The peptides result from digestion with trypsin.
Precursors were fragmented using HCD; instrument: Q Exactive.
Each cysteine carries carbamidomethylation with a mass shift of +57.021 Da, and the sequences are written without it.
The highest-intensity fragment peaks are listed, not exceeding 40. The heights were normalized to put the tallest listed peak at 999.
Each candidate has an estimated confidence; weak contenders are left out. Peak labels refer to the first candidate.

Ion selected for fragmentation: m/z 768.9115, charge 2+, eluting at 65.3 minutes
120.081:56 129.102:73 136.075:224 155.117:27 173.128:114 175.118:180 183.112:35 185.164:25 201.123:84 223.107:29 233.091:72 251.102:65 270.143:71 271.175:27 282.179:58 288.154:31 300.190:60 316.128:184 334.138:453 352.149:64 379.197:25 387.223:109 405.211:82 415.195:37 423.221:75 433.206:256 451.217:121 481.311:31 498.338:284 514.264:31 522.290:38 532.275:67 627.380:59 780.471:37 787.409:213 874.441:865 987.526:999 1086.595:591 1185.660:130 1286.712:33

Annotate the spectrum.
{"y1 +R": 175.12, "y4 +PII": 498.34, "y5 +E": 627.38, "y6 +C": 787.41, "y7 +S": 874.44, "y8 +I": 987.53, "y9 +V": 1086.60, "y10 +V": 1185.66, "y11 +T": 1286.71, "b2 +YS": 251.10, "b3 +T": 352.15, "b4 +V": 451.22, "y2-17": 271.18, "y4-17": 481.31, "b2-18": 233.09, "b3-18": 334.14, "b4-18": 433.21, "b5-18": 532.28, "a2": 223.11, "a4": 423.22, "int. TV-28": 173.13, "int. TV-18": 183.11, "int. TV": 201.12, "int. STV-18": 270.14, "int. TVV-18": 282.18, "int. STV": 288.15, "int. TVV": 300.19, "int. STVV": 387.22, "imm. Y": 136.08}

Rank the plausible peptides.
YSTVVISCEPIIR
P(correct): 99%

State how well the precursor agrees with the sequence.
The theoretical value, m/z 768.9082, yields a relative error of +4.3 ppm.

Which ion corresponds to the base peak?
m/z 987.526, ion y8, the last 8 residues (ISCEPIIR), charge 1+.

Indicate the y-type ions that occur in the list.
y1, y4, y5, y6, y7, y8, y9, y10 and y11.

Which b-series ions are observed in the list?
b2, b3 and b4.